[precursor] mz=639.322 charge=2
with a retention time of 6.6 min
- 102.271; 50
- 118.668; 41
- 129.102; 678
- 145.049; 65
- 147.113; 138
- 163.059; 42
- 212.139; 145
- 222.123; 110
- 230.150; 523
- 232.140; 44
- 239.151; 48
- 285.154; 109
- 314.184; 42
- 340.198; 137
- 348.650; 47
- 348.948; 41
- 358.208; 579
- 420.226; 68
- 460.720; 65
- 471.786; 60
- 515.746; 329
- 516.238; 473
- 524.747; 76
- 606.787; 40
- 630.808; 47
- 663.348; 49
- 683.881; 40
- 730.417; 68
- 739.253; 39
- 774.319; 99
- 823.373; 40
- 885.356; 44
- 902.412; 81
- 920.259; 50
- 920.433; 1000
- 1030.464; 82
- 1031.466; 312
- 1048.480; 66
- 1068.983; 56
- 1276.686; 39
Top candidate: TKQPC[+57.0215]KDC[+57.0215]LK [almost certain]
Intensity explained: 79%; Cleavages seen: 6 of 9; Order taken from the database: T1-K2, K6-D7, C8-L9
Matched peaks: 129.102 (y1-H2O); 147.113 (y1); 212.139 (b2-H2O); 230.150 (b2); 340.198 (b3-H2O); 358.208 (b3); 420.226 (y3); 460.720 (y7^2); 515.746 (y8-H2O^2); 516.238 (y8-NH3^2); 524.747 (y8^2); 630.808 (p-NH3^2); 663.348 (y5); 823.373 (y6); 902.412 (y7-H2O); 920.433 (y7); 1031.466 (y8-NH3); 1048.480 (y8)

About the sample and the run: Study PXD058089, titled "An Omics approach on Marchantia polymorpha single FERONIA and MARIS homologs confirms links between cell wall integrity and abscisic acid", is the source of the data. Sampled organism(s): Marchantia polymorpha. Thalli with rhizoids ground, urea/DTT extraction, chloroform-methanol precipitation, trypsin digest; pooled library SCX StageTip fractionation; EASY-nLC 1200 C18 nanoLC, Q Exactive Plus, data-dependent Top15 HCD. Recorded for this sample: run type: fraction series; material: thallus with rhizoids; pooled conditions: Tak-1, Tak-2, Mpfer-1, Mpmri-1; extract: strong cation exchange fractionation; fraction: SCX fraction 8. The protein sample was treated with trypsin for digestion. The measurements used Q Exactive Plus as the mass spectrometer and HCD for fragmentation.